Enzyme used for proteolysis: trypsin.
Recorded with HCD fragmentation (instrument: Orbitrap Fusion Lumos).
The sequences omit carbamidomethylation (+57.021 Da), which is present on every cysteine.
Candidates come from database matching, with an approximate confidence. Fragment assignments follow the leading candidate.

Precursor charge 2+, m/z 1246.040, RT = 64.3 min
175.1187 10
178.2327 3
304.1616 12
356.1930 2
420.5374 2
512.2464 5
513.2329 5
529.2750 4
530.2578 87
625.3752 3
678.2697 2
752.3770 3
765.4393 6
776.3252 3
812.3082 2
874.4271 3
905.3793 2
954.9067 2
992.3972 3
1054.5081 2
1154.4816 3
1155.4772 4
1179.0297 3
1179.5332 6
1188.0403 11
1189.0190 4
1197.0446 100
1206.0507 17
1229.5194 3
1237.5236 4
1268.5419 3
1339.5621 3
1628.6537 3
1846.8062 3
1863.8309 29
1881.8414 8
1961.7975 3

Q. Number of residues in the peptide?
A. It has 20 residues.

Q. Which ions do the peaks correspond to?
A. 175.1187 y1 +R, 304.1616 y2 +E, 530.2578 y4 +PE, 776.3252 y6 +MD, 905.3793 y7 +E, 992.3972 y8 +S, 1155.4772 y9 +Y, 1268.5419 y10 +L, 1339.5621 y11 +A, 1628.6537 y13 +CE, 356.1930 b3 +LQN, 625.3752 b5 +LR, 1846.8062 b15, 1961.7975 b16 +D, 512.2464 y4-H2O, 513.2329 y4-NH3, 765.4393 b7-H3PO4, 1054.5081 b9-H3PO4, 1863.8309 b16-H3PO4, 1197.0446 precursor-H3PO4^2, 1237.5236 precursor-NH3^2

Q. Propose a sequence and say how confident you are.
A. LQNLRAS[Phospho]CEALYSEMDPEER
Confidence: very strong

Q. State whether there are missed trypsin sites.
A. Yes, 1; the enzyme did not cut after R5.

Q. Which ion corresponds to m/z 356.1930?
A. Identity of m/z 356.1930: b3 - the first 3 residues (LQN), charge 1+.

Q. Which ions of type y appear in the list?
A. y1, y2, y4, y6, y7, y8, y9, y10, y11 and y13.